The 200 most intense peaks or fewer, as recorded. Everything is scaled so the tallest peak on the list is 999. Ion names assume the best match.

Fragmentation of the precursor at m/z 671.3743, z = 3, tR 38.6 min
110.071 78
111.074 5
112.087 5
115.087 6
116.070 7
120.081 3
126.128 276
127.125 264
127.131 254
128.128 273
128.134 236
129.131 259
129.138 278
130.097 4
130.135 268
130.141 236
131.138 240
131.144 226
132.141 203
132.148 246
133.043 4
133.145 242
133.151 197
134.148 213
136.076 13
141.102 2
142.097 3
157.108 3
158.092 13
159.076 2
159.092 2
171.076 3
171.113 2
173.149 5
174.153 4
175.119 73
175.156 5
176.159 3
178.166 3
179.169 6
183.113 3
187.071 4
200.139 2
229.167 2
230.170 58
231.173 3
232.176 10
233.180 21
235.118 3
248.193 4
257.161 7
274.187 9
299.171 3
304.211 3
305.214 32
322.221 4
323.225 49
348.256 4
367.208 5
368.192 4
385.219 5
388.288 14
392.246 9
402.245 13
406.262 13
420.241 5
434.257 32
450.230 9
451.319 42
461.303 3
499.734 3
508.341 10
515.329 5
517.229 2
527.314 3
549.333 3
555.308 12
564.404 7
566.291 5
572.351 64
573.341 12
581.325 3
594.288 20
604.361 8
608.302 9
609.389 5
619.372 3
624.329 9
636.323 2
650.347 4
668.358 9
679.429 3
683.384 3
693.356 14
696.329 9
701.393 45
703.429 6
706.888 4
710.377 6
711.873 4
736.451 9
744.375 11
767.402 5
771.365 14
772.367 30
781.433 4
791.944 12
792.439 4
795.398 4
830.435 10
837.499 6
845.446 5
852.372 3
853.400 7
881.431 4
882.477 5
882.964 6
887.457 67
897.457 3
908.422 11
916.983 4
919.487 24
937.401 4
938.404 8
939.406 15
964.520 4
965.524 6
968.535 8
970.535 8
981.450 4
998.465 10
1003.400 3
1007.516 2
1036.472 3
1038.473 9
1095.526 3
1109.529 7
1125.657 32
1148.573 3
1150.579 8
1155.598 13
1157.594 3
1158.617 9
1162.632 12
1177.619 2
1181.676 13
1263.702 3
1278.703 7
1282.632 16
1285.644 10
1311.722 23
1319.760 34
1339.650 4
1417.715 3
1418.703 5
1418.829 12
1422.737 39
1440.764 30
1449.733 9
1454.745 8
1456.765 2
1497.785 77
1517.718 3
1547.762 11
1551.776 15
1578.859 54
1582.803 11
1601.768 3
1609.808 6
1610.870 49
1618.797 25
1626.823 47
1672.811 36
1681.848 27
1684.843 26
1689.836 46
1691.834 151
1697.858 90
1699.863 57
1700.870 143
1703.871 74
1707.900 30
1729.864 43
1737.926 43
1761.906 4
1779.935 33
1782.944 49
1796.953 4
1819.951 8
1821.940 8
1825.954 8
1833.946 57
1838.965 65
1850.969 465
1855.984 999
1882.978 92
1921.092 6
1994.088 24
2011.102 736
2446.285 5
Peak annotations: 175.119 y1 | 274.187 y2 | 402.245 y3 | 515.329 y4 | 572.351 y5 | 701.393 y6 | 830.435 y7 | 887.457 y8 | 1319.760 y9 | 1418.829 y10 | 1578.859 y11 | 434.257 b1 | 594.288 b2 | 693.356 b3 | 1125.657 b4 | 1311.722 b6 | 1440.764 b7 | 1497.785 b8 | 1610.870 b9 | 157.108 y1-H2O | 158.092 y1-NH3 | 257.161 y2-NH3 | 385.219 y3-NH3 | 683.384 y6-H2O | 406.262 a1 | 566.291 a2 | 112.087 Imm-R-NH3 | 133.043 Imm-C(cam) | 305.214 whole tag | 126.128 reporter ion | 127.125 reporter ion | 127.131 reporter ion | 128.128 reporter ion | 128.134 reporter ion | 129.131 reporter ion | 129.138 reporter ion | 130.135 reporter ion | 130.141 reporter ion | 131.138 reporter ion | 131.144 reporter ion | 132.141 reporter ion | 132.148 reporter ion | 133.145 reporter ion | 133.151 reporter ion | 134.148 reporter ion
Best candidate: (+304.21)-EC(+57.02)VK(+304.21)GEEGIQVR
Certainty: 0.99
Modifications: a TMTpro tag on the N-terminus, carbamidomethylation on C2 and a TMTpro tag on K4
Mass error: -0.3 ppm
Cleavages seen: 11 of 11
Protein match: Thrombospondin type-1 domain-containing protein 7A (Thsd7a, F1MA97)
Protein positions: 134-145
Organism: Rattus norvegicus
Precursor neutral mass: 2011.101 Da
Residues whose order the peaks leave open: none

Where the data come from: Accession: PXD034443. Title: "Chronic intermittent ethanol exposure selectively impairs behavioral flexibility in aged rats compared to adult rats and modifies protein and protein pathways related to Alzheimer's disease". Origin (species): Rattus norvegicus. Experimental condition: material: hippocampus; time: young adult (8 weeks old at start); tmt mix: ethanol gavage and water gavage rats; fraction: 19. Cleaved with trypsin. Instrument used: Q Exactive HF.